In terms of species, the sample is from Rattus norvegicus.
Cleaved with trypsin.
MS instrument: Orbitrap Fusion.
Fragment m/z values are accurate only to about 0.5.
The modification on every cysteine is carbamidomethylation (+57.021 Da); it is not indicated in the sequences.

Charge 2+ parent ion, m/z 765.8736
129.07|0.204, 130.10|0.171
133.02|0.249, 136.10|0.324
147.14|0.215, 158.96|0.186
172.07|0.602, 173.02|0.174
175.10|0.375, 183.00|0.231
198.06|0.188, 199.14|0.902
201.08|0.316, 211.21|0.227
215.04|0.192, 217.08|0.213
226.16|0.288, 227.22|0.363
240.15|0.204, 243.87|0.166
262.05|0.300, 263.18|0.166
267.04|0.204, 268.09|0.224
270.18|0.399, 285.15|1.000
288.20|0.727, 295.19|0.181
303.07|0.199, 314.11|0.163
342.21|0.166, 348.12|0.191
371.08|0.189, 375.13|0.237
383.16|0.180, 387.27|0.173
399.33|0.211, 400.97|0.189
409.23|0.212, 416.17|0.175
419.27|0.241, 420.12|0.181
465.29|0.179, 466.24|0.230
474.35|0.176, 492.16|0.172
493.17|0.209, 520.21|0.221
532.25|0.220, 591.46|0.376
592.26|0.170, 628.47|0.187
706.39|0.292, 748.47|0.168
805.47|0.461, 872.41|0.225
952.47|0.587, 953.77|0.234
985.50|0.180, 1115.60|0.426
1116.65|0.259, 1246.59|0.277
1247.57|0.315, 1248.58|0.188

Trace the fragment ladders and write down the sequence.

The precursor at m/z 765.8736 with charge 2+ has a neutral mass of 1529.733 Da.

Reading the y ions from the C-terminus, with water plus a proton (19.018) as the start:
y1 175.10: +156.08 = R
y2 288.20: +113.10 = L/I
y3 419.27: +131.07 = M
y4 520.21: +100.94 = T
y5 591.46: +71.25 = A
y6 706.39: +114.93 = D
y7 805.47: +99.08 = V
y8 952.47: +147.00 = F
y9 1115.60: +163.13 = Y
y10 1246.59: +130.99 = M
Delta (MH+ - last y): 284.15 = a gap consistent with F + H, or H + M(+15.99), or K/Q + R

b series, read from the N-terminus, starting from a proton (1.007):
b2 172.07: +171.06 = a gap consistent with G + N
b3 285.15: +113.08 = L/I
b4 416.17: +131.02 = M

Result: (171.06 Da)LMYFVDATMLR, incomplete where a mass is shown. Any L could be I.

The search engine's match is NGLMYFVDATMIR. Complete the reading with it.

171.06 Da is NG, whose residues add up to 171.064.
Its calculated mass is 1529.737 Da, and the precursor gives 1529.733.

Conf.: 99%
Annotation: 175.10 [y1], 288.20 [y2], 419.27 [y3], 520.21 [y4], 591.46 [y5], 706.39 [y6], 805.47 [y7], 952.47 [y8], 1115.60 [y9], 1246.59 [y10], 172.07 [b2], 285.15 [b3], 416.17 [b4], 270.18 [y2-H2O], 268.09 [b3-NH3], 136.10 [Y immonium], 1116.65 [y9 M+1]